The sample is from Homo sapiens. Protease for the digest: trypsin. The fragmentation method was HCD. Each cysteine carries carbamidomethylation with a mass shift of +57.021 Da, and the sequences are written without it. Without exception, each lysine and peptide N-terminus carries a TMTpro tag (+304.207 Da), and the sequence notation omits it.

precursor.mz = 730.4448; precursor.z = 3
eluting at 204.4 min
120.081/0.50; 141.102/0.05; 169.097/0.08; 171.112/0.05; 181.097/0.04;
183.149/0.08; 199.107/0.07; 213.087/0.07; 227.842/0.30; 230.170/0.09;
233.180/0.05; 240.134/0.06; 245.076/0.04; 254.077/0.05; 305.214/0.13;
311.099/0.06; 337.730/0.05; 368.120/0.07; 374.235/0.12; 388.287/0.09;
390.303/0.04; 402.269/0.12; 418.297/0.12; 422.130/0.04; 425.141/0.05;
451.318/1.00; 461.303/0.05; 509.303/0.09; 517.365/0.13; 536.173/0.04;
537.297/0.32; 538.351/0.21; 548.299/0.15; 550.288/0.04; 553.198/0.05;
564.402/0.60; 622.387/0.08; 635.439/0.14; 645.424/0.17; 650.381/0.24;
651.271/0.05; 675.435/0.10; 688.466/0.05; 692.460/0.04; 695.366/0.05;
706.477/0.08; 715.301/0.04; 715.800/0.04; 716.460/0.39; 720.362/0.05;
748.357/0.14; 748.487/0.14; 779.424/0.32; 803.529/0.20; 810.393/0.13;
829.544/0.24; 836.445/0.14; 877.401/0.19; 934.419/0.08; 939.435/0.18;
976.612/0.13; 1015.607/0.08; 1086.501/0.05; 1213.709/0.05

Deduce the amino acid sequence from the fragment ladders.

For the precursor at m/z 730.4448 in charge state 3+, the neutral mass is 2188.313 Da.

Stepping through the y ions from the C-terminus, beginning from water plus a proton (19.018):
y1 451.318: +432.300 = K(+304.21)
y2 564.402: +113.084 = L/I
y3 635.439: +71.037 = A
y4 706.477: +71.038 = A
y5 803.529: +97.052 = P
y7 1015.607: +212.078 = perhaps D + P (order unknown)
y9 1213.709: +198.102 = perhaps P + T (order unknown)
Remainder from the last y ion to MH+: 975.61 = a gap (residues unknown)

b ladder, read from the N-terminal end, beginning with a proton (1.007):
b1 418.297: +417.290 = L/I with the terminal +304.21
b2 517.365: +99.068 = V
b3 645.424: +128.059 = Q
b4 716.460: +71.036 = A
b5 829.544: +113.084 = L/I
b6 976.612: +147.068 = F

These singly charged ions give only part of the sequence: LVQALF(198.102 Da)(212.078 Da)PAALK. L stands for leucine or isoleucine, which have the same mass.

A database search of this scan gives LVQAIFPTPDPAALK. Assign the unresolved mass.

198.102 = PT (calculated 198.100)
212.078 = PD (calculated 212.080)
Calculated mass 2188.312 Da; observed 2188.313 Da.

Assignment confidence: near certain, 99%
Fragment ions: 120.08 [immonium F], 141.10 [int. PA-CO], 169.10 [int. PA], 171.11 [int. PT-CO], 181.10 [int. PT-H2O], 199.11 [int. PT], 213.09 [int. PD], 240.13 [int. PAA], 305.21 [intact tag], 390.30 [a1], 402.27 [y5++], 418.30 [b1], 451.32 [y1], 517.37 [b2], 564.40 [y2], 635.44 [y3], 645.42 [b3], 688.47 [y4-H2O], 706.48 [y4], 716.46 [b4], 803.53 [y5], 829.54 [b5], 976.61 [b6], 1015.61 [y7], 1213.71 [y9]